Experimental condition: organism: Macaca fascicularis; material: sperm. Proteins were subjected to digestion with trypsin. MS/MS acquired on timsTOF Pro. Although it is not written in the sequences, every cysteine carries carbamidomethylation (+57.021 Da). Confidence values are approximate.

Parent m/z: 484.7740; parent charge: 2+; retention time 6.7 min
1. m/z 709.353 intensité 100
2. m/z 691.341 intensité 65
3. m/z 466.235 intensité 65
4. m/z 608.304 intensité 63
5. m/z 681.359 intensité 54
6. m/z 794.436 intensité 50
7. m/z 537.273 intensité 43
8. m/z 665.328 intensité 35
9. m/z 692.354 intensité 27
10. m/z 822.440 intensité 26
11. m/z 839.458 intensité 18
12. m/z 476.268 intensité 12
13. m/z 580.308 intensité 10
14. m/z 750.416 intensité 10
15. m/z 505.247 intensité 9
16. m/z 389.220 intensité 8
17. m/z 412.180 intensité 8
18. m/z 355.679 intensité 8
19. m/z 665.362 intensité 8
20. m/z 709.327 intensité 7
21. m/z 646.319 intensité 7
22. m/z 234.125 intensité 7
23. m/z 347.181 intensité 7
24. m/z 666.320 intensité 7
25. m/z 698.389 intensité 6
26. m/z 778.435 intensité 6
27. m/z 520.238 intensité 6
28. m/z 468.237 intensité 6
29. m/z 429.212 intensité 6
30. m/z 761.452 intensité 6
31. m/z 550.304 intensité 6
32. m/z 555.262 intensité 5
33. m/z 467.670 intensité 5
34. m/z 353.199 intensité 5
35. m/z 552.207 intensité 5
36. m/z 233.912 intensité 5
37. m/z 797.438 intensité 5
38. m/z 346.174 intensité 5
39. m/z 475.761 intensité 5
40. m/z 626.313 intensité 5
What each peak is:
346.174	b7-H2O^2
466.235	b4
475.761	parent-H2O^2
476.268	parent-NH3^2
520.238	b5-NH3
537.273	b5
608.304	b6
681.359	a7
691.341	b7-H2O
709.353	b7
822.440	b8
Putative peptide: PRPDAATIK
Probability: 0.95
Molecular formula: C42H73N13O13 | Precursor mass error: -12.0 ppm | Intensity explained: 60% | Stretches of unproven order: P1-D4